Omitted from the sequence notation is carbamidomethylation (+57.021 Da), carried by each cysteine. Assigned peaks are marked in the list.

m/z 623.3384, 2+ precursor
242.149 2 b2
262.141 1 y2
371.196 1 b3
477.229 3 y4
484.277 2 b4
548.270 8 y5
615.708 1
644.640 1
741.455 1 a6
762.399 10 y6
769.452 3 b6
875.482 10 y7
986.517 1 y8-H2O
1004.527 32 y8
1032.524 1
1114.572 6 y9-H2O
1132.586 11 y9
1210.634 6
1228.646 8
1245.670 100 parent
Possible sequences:
1. IQELK(hib)ASQDK (probable)
Modified residues: hydroxyisobutyrylation on K5
Molecular formula: C53H92N14O20
Error: +0.8 ppm
Matched intensity: 92%
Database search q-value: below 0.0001
Protein: Acylcarnitine hydrolase (Ces2c, Q91WG0)
Residues: 548-557
Organism: Mus musculus
Measured neutral mass: 1244.662 Da
Residues whose order the peaks leave open: S7-Q8, D9-K10

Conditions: Biological source: Mus musculus. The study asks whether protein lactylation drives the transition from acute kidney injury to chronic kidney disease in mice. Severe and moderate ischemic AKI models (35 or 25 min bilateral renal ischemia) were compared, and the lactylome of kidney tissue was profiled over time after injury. Sample details: material: kidney. The proteins had been digested by trypsin. What were the spectra measured on? timsTOF Pro. These are deconvoluted peaks, so an ion of higher charge, the precursor included, can appear at its 1+ m/z.